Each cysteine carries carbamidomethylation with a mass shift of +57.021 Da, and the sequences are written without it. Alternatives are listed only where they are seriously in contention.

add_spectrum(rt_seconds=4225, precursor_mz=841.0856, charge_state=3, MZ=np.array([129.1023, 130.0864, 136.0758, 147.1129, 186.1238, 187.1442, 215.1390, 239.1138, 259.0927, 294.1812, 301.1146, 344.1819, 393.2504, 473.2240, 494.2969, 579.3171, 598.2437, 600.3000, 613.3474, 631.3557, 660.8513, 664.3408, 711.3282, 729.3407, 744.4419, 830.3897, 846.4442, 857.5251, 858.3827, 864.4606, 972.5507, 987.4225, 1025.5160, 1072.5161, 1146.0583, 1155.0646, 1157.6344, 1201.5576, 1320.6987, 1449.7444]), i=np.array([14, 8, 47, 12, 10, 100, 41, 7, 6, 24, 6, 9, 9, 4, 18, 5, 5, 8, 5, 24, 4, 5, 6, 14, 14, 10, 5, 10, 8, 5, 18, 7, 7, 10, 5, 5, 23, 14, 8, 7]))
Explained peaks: 187.1442 = a2; 136.0758 = immonium Y; 215.1390 = b2; 294.1812 = y2; 631.3557 = y5; 1157.6344 = y10; 972.5507 = y8; 494.2969 = y4; 129.1023 = y1-H2O; 1201.5576 = b11; 744.4419 = y6; 147.1129 = y1; 830.3897 = b8; 1072.5161 = b10; 186.1238 = internal GK; 857.5251 = y7; 393.2504 = y3; 344.1819 = b3; 130.0864 = y1-NH3; 1320.6987 = y11; 239.1138 = internal HT; 1449.7444 = y12; 711.3282 = b13²⁺; 301.1146 = internal GQD; 259.0927 = internal EE; 613.3474 = y5-H2O; 846.4442 = y14²⁺; 579.3171 = y10²⁺; 660.8513 = y11²⁺; 473.2240 = b4
Peptide call: TLEEGKGDLEEYGQDLLHTVFK (prob. 99%)
Modified residues: none; Chemical formula: C112H173N27O39; Error: -1.4 ppm; Matched intensity: 88%; Backbone bonds with an ion: 16 of 21; From protein: Nicotinamide phosphoribosyltransferase (NAMPT, P43490); Residues: 442-463; Organism: Homo sapiens; Stretches of unproven order: T1-L2, G5-D8, L9-E10

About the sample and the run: Sample from Homo sapiens. Sample details: clinical group: histologically normal; time: adult; material: CD4+ T cells; extract: basic reversed-phase peptide fractionation; method: basic reversed-phase fractionation, LTQ Orbitrap Elite; fraction: 12. The experiment used HCD for fragmentation.